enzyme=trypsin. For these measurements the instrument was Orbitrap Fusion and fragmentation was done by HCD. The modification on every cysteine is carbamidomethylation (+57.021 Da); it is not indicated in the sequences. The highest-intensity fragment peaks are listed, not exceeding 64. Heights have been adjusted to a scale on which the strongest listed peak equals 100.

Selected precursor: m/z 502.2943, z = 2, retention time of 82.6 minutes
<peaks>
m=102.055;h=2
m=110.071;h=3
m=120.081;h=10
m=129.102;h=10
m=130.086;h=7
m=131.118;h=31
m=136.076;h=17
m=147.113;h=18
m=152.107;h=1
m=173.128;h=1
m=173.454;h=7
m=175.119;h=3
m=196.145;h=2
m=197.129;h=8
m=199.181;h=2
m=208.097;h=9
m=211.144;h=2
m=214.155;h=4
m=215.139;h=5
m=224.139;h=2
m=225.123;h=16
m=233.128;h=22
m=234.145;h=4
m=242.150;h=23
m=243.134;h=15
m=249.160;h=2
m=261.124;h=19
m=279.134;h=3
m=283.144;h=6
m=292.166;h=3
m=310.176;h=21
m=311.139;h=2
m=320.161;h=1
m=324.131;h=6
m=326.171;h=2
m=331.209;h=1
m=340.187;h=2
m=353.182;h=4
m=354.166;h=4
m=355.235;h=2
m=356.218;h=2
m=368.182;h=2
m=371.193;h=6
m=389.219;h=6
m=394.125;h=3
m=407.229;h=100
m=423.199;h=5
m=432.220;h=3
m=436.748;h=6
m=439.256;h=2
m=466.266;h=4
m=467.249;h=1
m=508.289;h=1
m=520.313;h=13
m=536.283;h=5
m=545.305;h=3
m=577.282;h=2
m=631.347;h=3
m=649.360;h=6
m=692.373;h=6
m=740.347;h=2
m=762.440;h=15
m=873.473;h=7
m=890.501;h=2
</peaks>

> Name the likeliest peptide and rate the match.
{"LQLEIPYK": 0.99}

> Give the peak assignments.
147.113  y1
310.176  y2
407.229  y3
520.313  y4
649.360  y5
762.440  y6
890.501  y7
242.150  b2
355.235  b3
129.102  y1-H2O
130.086  y1-NH3
292.166  y2-H2O
389.219  y3-H2O
631.347  y5-H2O
873.473  y7-NH3
436.748  y7-H2O++
224.139  b2-H2O
225.123  b2-NH3
466.266  b4-H2O
467.249  b4-NH3
214.155  a2
211.144  internal IP
215.139  internal LE-CO
233.128  internal PY-CO
243.134  internal LE
261.124  internal PY
340.187  internal EIP
353.182  internal QLE-H2O
356.218  internal LEI
371.193  internal QLE
102.055  immonium E
136.076  immonium Y
Likely interfering peptide: GEHVLIIYDDLSK (3+, m/z 501.27): y2 234.145, b3 324.131, b4 423.199, b5 536.283, y5 577.282, y6 740.347